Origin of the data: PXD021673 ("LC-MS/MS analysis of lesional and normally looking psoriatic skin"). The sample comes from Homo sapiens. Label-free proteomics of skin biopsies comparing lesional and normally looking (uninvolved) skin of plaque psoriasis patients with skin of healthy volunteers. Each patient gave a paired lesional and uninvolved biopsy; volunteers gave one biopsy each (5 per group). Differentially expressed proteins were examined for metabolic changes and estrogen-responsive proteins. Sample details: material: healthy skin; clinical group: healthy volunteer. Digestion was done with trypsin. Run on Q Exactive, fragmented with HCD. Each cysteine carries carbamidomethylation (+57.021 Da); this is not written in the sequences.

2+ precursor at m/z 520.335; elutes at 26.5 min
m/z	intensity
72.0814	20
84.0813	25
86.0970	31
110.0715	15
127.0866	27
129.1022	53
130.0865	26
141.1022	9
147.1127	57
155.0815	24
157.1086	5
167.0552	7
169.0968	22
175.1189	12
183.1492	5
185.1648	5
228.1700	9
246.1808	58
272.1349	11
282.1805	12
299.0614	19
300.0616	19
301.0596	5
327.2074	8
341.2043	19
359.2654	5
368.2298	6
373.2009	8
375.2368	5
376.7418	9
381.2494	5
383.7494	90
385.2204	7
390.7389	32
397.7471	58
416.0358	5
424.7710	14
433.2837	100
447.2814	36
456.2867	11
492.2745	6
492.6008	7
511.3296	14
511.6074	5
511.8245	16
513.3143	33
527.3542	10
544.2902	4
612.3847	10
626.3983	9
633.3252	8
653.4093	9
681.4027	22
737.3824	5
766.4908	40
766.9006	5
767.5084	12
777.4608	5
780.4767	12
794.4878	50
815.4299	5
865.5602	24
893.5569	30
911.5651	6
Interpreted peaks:
ion	m/z
y1	147.1127
y2	246.1808
y3	359.2654
y5	527.3542
b2	272.1349
b3	385.2204
b4	513.3143
b6	681.4027
b6 2+	341.2043
b7	794.4878
b7 2+	397.7471
b8	893.5569
b8 2+	447.2814
y1-H2O	129.1022
y1-NH3	130.0865
y2-H2O	228.1700
b7-NH3	777.4608
a6	653.4093
a7	766.4908
a8	865.5602
prec-H2O 2+	511.3296
prec-NH3 2+	511.8245
internal-PA-CO	141.1022
internal-PA	169.0968
internal-PAI	282.1805
internal-PAIV	381.2494
imm V	72.0814
imm K-NH3	84.0813
imm L/I	86.0970
Best hit: RDLKPAIVK
Estimated probability: 0.99
Calculated mass: 1038.6550 Da; Neutral mass: 1038.655 Da; Order taken from the database: R1-D2, P5-A6